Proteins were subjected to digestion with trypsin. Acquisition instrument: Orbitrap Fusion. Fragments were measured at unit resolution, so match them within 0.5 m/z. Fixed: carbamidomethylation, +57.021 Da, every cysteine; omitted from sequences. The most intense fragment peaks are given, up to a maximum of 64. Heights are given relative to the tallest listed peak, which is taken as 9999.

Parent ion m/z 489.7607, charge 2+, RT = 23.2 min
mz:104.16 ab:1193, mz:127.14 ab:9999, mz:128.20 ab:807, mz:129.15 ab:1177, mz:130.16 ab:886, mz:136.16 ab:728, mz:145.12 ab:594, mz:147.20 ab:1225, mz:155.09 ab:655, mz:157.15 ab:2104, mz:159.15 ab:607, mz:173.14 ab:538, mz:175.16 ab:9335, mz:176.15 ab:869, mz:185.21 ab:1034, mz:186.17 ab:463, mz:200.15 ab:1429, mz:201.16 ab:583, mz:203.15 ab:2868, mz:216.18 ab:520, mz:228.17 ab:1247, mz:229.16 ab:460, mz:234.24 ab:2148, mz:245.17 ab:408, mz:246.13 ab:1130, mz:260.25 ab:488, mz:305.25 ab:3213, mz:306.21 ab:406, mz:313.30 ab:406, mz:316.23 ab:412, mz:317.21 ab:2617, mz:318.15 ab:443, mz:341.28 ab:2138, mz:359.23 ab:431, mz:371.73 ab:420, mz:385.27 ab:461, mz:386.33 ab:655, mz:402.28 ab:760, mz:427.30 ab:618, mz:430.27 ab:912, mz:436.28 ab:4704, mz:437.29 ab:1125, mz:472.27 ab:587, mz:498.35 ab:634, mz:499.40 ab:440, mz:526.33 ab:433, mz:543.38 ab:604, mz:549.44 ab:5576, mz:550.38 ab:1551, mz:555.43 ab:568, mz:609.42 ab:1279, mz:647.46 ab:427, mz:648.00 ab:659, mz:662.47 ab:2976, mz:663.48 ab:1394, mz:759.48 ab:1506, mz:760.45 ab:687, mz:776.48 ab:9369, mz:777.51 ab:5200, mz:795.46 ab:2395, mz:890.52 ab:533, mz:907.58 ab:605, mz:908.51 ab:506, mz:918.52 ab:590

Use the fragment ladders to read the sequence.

Precursor (2+) at m/z 489.7607: neutral mass 977.507 Da.

y series read C-terminus first; origin at water plus a proton (19.018):
y1 147.20: +128.18 = K/Q
y2 234.24: +87.04 = S
y3 305.25: +71.01 = A
y4 436.28: +131.03 = M
y5 549.44: +113.16 = L/I
y6 662.47: +113.03 = L/I
y7 776.48: +114.01 = N
y8 907.58: +131.10 = M
From the last y ion to the whole peptide (MH+): 70.93 = A

In the b series, reading runs from the N-terminus and begins at a proton (1.007):
b2 203.15: +202.14 = possibly A + M, or D + S, or T + T
b3 317.21: +114.06 = N
b4 430.27: +113.06 = L/I
b5 543.38: +113.11 = L/I

Peptide: AMNLLMASK | calculated mass: 977.504 Da. The masses do not tell L from I or K from Q, so that choice is not read from the ladders.

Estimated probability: 99%
Marked peaks: [(147.20, "y1"), (234.24, "y2"), (305.25, "y3"), (436.28, "y4"), (549.44, "y5"), (662.47, "y6"), (776.48, "y7"), (907.58, "y8"), (203.15, "b2"), (317.21, "b3"), (430.27, "b4"), (543.38, "b5"), (129.15, "y1-H2O"), (216.18, "y2-H2O"), (759.48, "y7-NH3"), (890.52, "y8-NH3"), (185.21, "b2-H2O"), (526.33, "b5-NH3"), (175.16, "a2"), (402.28, "a4"), (104.16, "immonium M"), (437.29, "y4+i"), (550.38, "y5+i"), (663.48, "y6+i"), (760.45, "y7-NH3+i"), (777.51, "y7+i")]